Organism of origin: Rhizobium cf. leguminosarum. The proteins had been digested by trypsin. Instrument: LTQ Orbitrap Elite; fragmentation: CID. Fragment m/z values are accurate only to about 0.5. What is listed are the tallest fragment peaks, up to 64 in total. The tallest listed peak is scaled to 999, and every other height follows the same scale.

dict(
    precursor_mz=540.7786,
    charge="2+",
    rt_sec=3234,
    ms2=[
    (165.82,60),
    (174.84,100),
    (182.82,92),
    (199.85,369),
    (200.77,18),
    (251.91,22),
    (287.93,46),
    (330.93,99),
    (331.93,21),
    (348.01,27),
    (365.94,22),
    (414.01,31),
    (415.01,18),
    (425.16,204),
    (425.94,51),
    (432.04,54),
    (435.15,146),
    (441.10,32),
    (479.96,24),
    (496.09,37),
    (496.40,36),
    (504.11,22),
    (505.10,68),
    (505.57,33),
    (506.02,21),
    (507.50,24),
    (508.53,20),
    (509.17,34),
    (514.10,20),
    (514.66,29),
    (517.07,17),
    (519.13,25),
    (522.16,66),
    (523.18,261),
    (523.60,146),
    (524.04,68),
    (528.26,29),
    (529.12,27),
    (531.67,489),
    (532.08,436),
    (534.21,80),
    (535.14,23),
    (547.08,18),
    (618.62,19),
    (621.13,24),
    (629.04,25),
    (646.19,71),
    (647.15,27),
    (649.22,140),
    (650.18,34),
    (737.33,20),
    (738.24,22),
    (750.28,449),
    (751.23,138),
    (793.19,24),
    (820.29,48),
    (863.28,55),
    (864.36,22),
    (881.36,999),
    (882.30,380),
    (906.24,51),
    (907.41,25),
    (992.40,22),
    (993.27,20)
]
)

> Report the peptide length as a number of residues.
A total of 9 residues.

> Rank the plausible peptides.
AQMTDVFIR (very strong, 99%)

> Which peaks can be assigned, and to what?
y1 (174.84), b2-NH3 (182.82), b2 (199.85), y2 (287.93), b3 (330.93), b4-H2O (414.01), b4 (432.04), y3 (435.15), y7++ (441.10), y8++ (505.10), a5 (519.13), p-H2O++ (531.67), y4 (534.21), y4 13C (535.14), b5 (547.08), b6-NH3 (629.04), b6 (646.19), b6 13C (647.15), y5 (649.22), y5 13C (650.18), y6 (750.28), y6 13C (751.23), b7 (793.19), y7-H2O (863.28), y7 (881.36), y7 13C (882.30), b8 (906.24), b8 13C (907.41), y8-NH3 (992.40)

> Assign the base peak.
At m/z 881.36 the ion is y7, which denotes the last 7 residues (MTDVFIR), charge 1+.

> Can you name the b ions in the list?
b2, b3, b4, b5, b6, b7 and b8.